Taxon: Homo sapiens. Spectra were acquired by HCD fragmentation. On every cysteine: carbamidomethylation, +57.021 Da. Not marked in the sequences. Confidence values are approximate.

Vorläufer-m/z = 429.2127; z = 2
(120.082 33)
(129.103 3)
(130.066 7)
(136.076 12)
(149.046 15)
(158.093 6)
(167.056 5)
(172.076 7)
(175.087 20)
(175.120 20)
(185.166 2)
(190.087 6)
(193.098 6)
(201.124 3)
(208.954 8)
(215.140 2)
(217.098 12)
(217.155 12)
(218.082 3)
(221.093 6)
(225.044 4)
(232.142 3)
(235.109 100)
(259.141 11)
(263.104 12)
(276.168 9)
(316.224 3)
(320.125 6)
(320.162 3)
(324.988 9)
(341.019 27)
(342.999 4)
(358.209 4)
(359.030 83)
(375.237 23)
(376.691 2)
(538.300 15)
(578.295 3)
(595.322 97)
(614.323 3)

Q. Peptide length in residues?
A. 7 residues in total.

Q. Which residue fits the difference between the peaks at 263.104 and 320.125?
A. Between the peaks lies a gap of 57.021, matching glycine (G), for which the residue mass is 57.021.

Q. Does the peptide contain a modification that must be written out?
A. No, nothing to report.

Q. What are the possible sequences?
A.
1. DFGYVTR | 99%

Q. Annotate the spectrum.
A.
  120.082 F immonium
  136.076 Y immonium
  158.093 y1-NH3
  175.120 y1
  193.098 GY-CO internal
  201.124 VT internal
  221.093 GY internal
  235.109 a2
  259.141 y2-NH3
  263.104 b2
  276.168 y2
  320.125 b3
  320.162 GYV internal
  358.209 y3-NH3
  375.237 y3
  538.300 y4
  578.295 y5-NH3
  595.322 y5

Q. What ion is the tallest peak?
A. Ion: a2. m/z: 235.109. Corresponds to the first 2 residues (DF), charge 1+, minus CO.

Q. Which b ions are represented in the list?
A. b2 and b3.

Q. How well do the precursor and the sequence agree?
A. That is an error of +3.4 ppm, since the calculated m/z is 429.2112.

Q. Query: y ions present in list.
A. y1, y2, y3, y4 and y5.